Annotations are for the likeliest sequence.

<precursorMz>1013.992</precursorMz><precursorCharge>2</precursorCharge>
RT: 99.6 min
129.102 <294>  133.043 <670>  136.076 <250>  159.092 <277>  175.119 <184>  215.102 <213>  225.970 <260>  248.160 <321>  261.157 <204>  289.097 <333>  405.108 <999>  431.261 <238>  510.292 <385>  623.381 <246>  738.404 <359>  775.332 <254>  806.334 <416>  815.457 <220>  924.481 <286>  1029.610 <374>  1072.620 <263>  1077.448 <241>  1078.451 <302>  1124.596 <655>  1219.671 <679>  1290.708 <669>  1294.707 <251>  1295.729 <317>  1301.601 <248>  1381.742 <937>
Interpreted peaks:
  129.10 y1-H2O
  133.04 imm(C(cam))
  136.08 imm(Y)
  159.09 imm(W)
  248.16 y2
  289.10 b3
  405.11 internal C[+57.0215]ED
  510.29 y4
  623.38 y5
  738.40 y6
  924.48 y7
  1124.60 y9
  1219.67 y10-H2O
  1294.71 y11
  1381.74 y12
Proposed sequence: GAC[+57.0215]EDISGLSIWDLYVTK
Match confidence: secure
Close rivals: none found
PTMs: carbamidomethylation on C3
Share of listed intensity explained: 61%
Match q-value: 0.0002
Source protein: CCT-theta (LOC101262749, A0A3Q7EJA6)
Stretches of unproven order: G1-C3, E4-I6, G8-L9, S10-I11, Y15-V16, T17-K18

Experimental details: Organism of origin: Solanum lycopersicum. Sample details: strain: Micro-Tom; material: stamens from 10 mm floral buds. The protein sample was treated with trypsin for digestion. The instrument in this experiment was Q Exactive.